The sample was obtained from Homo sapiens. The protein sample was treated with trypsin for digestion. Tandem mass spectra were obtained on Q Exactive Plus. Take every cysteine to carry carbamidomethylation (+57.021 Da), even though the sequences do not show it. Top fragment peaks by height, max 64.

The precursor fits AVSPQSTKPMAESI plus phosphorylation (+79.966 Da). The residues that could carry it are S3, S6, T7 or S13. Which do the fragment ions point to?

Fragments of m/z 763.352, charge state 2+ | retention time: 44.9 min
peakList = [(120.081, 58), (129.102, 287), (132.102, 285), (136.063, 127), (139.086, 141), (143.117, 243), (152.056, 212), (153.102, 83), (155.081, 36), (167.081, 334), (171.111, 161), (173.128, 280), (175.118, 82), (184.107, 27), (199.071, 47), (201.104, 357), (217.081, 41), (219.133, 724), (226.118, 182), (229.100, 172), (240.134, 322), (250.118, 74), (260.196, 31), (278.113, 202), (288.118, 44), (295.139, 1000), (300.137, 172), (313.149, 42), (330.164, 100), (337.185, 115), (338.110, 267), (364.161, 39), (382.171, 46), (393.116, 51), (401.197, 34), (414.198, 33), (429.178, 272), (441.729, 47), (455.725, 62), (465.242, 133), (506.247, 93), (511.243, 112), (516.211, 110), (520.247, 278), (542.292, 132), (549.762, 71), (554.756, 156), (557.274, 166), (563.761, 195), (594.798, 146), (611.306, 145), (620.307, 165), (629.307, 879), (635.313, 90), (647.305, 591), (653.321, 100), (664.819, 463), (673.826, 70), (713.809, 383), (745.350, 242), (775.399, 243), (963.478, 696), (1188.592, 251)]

A modification at S3 accounts for b3 at 338.110, y9 at 963.478 and y11 at 1188.592, whereas one at S6 does not. The ions b3 at 338.110, y9 at 963.478 and y11 at 1188.592 fit S3 and not T7. Placement on S3 fits y2 at 219.133, y6 at 647.305 and y9 at 963.478; placement on S13 does not. site: S3 | peptide: AVS(ph)PQSTKPMAESI.

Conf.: confident, 99%
Peak identities:
| m/z | ion |
|---|---|
| 295.139 | int PQS-H2O |
| 219.133 | y2 |
| 963.478 | y9 |
| 647.305 | y6 |
| 201.104 | int PM-CO |
| 240.134 | b3-H3PO4 |
| 132.102 | y1 |
| 429.178 | int PMAE |
| 338.110 | b3 |
| 1188.592 | y11 |
| 143.117 | a2 |
| 775.399 | y7 |
| 226.118 | int PQ |
| 229.100 | int PM |
| 300.137 | int PMA |
| 171.111 | b2 |
| 594.798 | y11++ |
| 465.242 | b5-H3PO4 |
| 542.292 | int PQSTK |
| 337.185 | b4-H3PO4 |
| 516.211 | int PMAES |
| 330.164 | y3-H2O |
| 653.321 | b7-H3PO4 |
| 153.102 | b2-H2O |
| 393.116 | int S(ph)PQ |
| 199.071 | int ES-H2O |
| 288.118 | int AES |
| 313.149 | int PQS |
| 217.081 | int ES |
| 414.198 | int PQST |